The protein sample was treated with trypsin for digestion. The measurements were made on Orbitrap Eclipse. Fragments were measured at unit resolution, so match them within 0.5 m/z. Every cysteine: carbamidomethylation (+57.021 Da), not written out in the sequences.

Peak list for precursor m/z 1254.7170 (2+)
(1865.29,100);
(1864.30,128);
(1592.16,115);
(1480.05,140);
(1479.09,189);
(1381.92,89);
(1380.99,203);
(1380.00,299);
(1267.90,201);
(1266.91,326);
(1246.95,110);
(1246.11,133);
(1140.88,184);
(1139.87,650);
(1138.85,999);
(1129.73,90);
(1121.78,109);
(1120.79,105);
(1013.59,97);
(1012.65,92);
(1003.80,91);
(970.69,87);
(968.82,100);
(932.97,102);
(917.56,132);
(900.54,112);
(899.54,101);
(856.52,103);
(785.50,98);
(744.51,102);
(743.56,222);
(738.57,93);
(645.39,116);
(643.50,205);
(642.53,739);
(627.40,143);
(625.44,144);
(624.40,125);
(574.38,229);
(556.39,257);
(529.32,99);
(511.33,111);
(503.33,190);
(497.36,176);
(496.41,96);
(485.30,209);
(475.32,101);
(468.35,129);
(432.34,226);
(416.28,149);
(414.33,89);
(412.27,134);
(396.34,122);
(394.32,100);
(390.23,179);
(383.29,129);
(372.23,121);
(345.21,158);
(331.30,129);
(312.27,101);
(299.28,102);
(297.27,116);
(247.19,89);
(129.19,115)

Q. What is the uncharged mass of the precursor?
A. The calculation (m/z − 1.00728) × 2 returns 2507.419 Da.

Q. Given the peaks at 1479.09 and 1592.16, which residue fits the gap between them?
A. The interval measures 113.07 and matches leucine or isoleucine (L/I), residue mass 113.08.

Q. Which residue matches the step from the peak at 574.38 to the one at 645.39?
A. The separation is 71.01, consistent with alanine (A) at residue mass 71.04.

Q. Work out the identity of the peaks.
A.
- y3, 331.30
- y4, 432.34
- y6, 642.53
- y7, 743.56
- y9, 970.69
- y11, 1138.85
- y12, 1266.91
- y13, 1380.00
- y14, 1479.09
- y15, 1592.16
- y18, 1864.30
- y20²⁺, 1003.80
- b4, 390.23
- b5, 503.33
- b6, 574.38
- b7, 645.39
- b10, 917.56
- b12, 1129.73
- y1-H2O, 129.19
- y4-H2O, 414.33
- y11-H2O, 1120.79
- y11-NH3, 1121.78
- b4-H2O, 372.23
- b5-H2O, 485.30
- b6-H2O, 556.39
- b7-H2O, 627.40
- b10-H2O, 899.54
- b10-NH3, 900.54
- b11-H2O, 1012.65
- b11-NH3, 1013.59
- a5, 475.32
- precursor-H2O²⁺, 1246.11
- y6 iso1, 643.50
- y7 iso1, 744.51
- y11 iso1, 1139.87
- y12 iso1, 1267.90
- y13 iso1, 1380.99
- y14 iso1, 1480.05
- y18 iso1, 1865.29

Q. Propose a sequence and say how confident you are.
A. SAACLAAGNTLVLKPAQVTPLTALK
Probability correct: 0.99

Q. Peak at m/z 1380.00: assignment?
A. m/z 1380.00 is due to y13, that is, the last 13 residues (LKPAQVTPLTALK), charge 1+.

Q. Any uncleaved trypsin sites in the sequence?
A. The peptide contains none.